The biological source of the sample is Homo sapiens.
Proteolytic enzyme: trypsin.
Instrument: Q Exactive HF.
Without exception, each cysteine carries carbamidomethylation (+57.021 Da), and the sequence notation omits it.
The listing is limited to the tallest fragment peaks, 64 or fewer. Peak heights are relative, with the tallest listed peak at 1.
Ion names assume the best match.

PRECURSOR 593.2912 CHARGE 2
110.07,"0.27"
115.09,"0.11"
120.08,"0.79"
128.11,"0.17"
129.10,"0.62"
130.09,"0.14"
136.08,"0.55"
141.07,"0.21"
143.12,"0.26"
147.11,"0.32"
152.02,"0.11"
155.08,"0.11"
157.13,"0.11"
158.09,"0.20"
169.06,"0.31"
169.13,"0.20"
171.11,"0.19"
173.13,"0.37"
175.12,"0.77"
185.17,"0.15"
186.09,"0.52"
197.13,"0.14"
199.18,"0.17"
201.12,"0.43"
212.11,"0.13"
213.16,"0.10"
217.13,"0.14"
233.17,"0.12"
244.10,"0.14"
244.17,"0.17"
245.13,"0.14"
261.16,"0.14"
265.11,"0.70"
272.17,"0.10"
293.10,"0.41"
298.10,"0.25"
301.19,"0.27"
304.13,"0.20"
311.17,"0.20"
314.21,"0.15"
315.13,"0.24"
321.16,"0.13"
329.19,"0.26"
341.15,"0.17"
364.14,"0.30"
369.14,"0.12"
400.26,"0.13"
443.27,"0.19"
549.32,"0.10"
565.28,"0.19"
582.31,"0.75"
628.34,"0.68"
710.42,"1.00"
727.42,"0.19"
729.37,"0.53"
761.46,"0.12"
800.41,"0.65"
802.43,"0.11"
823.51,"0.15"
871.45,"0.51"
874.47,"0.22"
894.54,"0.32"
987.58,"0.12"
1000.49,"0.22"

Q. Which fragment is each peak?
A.
175.12  y1+ +R
582.31  y4+ +PFY
729.37  y5+ +F
800.41  y6+ +A
871.45  y7+ +A
1000.49  y8+ +E
186.09  b2+ +AN
315.13  b3+ +E
321.16  y2-NH3+
565.28  y4-NH3+
169.06  b2-NH3+
298.10  b3-NH3+
369.14  b4-NH3+
158.09  a2+
120.08  imm F
136.08  imm Y

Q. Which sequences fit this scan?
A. ANEAAFPFYR
How sure: confident
Other contenders: nothing close

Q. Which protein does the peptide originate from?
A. CCN family member 1 (CCN1, O00622), residues 362 to 371.

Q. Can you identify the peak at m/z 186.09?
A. The peak at m/z 186.09 comes from b2+, that is, the first 2 residues (AN), charge 1+.